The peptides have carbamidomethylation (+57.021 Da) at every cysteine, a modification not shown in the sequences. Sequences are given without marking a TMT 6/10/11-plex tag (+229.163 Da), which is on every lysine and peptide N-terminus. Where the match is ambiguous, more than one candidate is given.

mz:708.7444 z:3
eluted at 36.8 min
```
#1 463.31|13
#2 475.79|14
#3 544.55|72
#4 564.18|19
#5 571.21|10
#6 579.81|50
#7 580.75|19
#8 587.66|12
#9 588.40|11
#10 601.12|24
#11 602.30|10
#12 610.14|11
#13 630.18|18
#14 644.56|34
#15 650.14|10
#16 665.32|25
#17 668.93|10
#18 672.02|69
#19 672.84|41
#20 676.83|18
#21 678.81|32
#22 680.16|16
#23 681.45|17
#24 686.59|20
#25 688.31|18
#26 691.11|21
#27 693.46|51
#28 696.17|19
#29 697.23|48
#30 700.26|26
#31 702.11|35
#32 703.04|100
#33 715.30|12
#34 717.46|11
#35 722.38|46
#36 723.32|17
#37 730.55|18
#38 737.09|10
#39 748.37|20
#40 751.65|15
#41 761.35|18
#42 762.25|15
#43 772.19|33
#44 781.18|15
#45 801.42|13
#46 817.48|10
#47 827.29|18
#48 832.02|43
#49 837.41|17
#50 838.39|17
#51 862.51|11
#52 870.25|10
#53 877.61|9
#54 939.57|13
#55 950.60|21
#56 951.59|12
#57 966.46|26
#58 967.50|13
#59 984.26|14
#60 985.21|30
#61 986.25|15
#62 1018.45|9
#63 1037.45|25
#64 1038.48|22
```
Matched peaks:
463.31  y_2 +SK
665.32  y_4 +TT
722.38  y_5 +G
837.41  y_6 +D
966.46  y_7 +E
1037.45  y_8 +A
950.60  b_7
475.79  b_7^2
544.55  b_8^2 +H
579.81  b_9^2 +A
644.56  b_10^2 +E
702.11  b_11^2 +D
730.55  b_12^2 +G
781.18  b_13^2 +T
703.04  precursor-H2O^3
723.32  y_5 iso1
951.59  b_7 iso1
967.50  y_7 iso1
Peptide: RPGLVVVHAEDGTTSK 0.99
Error: +0.4 ppm
Cleavages seen: 8 of 15
Species: Homo sapiens
Observed mass: 2123.211 Da
Peptide ends: one end was not made by the enzyme

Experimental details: Sample organism: Homo sapiens. Proteolytic enzyme: trypsin. Mass spectrometer Orbitrap Fusion, fragmentation CID. Low-resolution MS/MS; allow 0.5 m/z on fragment masses.